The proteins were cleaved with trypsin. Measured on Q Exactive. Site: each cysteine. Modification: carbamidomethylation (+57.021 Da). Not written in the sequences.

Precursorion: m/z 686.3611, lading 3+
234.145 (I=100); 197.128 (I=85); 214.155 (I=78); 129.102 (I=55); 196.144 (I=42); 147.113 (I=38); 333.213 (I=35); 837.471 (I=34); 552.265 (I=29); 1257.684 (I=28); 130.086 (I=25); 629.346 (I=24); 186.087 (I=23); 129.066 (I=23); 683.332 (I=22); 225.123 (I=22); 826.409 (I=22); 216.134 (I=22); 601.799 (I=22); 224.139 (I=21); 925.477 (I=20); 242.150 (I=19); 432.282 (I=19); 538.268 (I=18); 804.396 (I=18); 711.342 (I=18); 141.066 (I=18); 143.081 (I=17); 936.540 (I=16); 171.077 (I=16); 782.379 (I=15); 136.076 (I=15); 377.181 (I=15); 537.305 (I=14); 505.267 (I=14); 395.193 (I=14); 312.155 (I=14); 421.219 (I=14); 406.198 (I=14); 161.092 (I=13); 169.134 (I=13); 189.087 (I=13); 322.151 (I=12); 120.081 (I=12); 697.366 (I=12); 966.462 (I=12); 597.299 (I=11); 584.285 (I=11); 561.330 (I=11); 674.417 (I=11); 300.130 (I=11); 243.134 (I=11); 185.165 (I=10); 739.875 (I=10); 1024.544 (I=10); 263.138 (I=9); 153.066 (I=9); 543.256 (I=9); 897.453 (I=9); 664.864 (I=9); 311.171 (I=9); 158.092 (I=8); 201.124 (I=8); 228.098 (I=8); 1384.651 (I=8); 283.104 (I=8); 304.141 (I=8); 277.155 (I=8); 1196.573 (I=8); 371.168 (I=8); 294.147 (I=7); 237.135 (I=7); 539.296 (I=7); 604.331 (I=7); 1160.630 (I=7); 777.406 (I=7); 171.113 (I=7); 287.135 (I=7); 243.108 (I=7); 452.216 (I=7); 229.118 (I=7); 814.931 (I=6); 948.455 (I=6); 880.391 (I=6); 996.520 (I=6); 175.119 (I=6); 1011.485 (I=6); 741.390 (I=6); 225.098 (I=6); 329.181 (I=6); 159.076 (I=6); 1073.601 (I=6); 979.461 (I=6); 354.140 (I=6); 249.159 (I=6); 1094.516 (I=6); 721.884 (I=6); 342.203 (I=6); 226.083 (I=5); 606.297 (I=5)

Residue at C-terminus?
That is lysine (K).

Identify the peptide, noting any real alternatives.
QLSTGQNAPSHVYLEVVSK (99%)

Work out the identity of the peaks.
129.102 (y1-H2O), 130.086 (y1-NH3), 136.076 (Y immonium), 141.066 (TG-H2O internal), 147.113 (y1), 158.092 (GQ-CO internal), 159.076 (TG internal), 161.092 (ST-CO internal), 171.077 (ST-H2O internal), 186.087 (GQ internal), 189.087 (ST internal), 201.124 (LS internal), 214.155 (a2), 216.134 (y2-H2O), 224.139 (b2-H2O), 225.098 (SH internal), 225.123 (b2-NH3), 229.118 (EV internal), 234.145 (y2), 237.135 (HV internal), 242.150 (b2), 243.108 (QN internal), 243.134 (LE internal), 249.159 (YL-CO internal), 263.138 (VY internal), 277.155 (YL internal), 287.135 (TGQ internal), 300.130 (GQN internal), 304.141 (PSH-H2O internal), 311.171 (b3-H2O), 312.155 (b3-NH3), 322.151 (PSH internal), 329.181 (b3), 333.213 (y3), 342.203 (LEV internal), 371.168 (GQNA internal), 406.198 (YLE internal), 421.219 (PSHV internal), 432.282 (y4), 505.267 (VYLE internal), 537.305 (y9²⁺), 552.265 (b11-H2O²⁺), 561.330 (y5), 584.285 (PSHVY internal), 597.299 (b6-H2O), 601.799 (b12-H2O²⁺), 629.346 (y11²⁺), 664.864 (y12²⁺), 683.332 (b13-H2O²⁺), 697.366 (PSHVYL internal), 711.342 (b7-H2O), 721.884 (y13²⁺), 739.875 (b14-H2O²⁺), 777.406 (y14-NH3²⁺), 782.379 (b8-H2O), 804.396 (b15-H2O²⁺), 837.471 (y7), 936.540 (y8), 966.462 (b10-H2O), 1073.601 (y9), 1160.630 (y10), 1257.684 (y11)

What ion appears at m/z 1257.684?
For m/z 1257.684, the assignment is y11: the last 11 residues (PSHVYLEVVSK), charge 1+.

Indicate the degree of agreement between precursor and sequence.
+1.2 ppm, based on a calculated m/z of 686.3602.